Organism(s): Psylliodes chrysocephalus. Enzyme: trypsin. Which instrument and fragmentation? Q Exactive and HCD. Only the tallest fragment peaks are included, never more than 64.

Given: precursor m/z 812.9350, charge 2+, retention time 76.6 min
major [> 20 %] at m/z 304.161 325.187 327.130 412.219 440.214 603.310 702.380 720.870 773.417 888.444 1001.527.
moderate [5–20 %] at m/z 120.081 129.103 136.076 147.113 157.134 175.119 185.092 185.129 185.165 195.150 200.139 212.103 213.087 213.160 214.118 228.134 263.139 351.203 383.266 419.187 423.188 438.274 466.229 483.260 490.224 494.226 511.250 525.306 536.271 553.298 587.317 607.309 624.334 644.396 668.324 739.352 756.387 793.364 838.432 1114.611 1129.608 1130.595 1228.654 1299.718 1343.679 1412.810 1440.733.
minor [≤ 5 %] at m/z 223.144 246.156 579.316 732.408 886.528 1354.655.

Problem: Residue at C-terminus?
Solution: Arginine, i.e. R.

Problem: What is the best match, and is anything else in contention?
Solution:
#1 IAPDNILDAVLADER, 0.99

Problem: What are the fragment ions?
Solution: 175.119 is y1+ +R; 304.161 is y2+ +E; 419.187 is y3+ +D; 490.224 is y4+ +A; 603.310 is y5+ +L; 702.380 is y6+ +V; 773.417 is y7+ +A; 888.444 is y8+ +D; 1001.527 is y9+ +L; 1114.611 is y10+ +I; 1228.654 is y11+ +N; 1343.679 is y12+ +D; 1440.733 is y13+ +P; 720.870 is y13++; 756.387 is y14++ +A; 185.129 is b2+ +IA; 511.250 is b5+ +PDN; 624.334 is b6+ +I; 494.226 is b5-NH3+; 607.309 is b6-NH3+; 157.134 is a2+; 483.260 is a5+; 185.092 is internal-PD-CO; 185.165 is internal-VL-CO; 200.139 is internal-NI-CO; 213.087 is internal-PD; 213.160 is internal-VL; 228.134 is internal-NI; 327.130 is internal-PDN; 440.214 is internal-PDNI; 553.298 is internal-PDNIL; 668.324 is internal-PDNILD

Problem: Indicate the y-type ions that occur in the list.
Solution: y1, y2, y3, y4, y5, y6, y7, y8, y9, y10, y11, y12, y13 and y14.